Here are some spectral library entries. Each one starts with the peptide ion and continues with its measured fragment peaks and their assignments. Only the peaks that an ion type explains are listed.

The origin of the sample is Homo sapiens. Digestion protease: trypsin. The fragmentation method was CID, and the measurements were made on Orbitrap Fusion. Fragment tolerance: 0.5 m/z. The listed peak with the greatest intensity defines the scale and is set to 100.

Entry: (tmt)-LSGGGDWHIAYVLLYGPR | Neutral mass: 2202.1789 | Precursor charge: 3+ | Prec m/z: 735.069
mz | I | Ion
:-: | :-: | :-:
492.16 | 19 | y4
520.48 | 100 | b8²⁺
576.80 | 57 | b9²⁺
605.51 | 35 | y5
612.33 | 71 | b10²⁺
651.34 | 23 | y11²⁺
716.28 | 78 | b6
743.28 | 20 | b12²⁺
799.99 | 43 | b13²⁺
817.37 | 25 | y7
856.44 | 46 | b14²⁺
902.40 | 28 | b7
980.55 | 35 | y8
1014.96 | 43 | b17²⁺
1051.80 | 63 | y9
1164.66 | 23 | y10
$$$$
Confidence: firm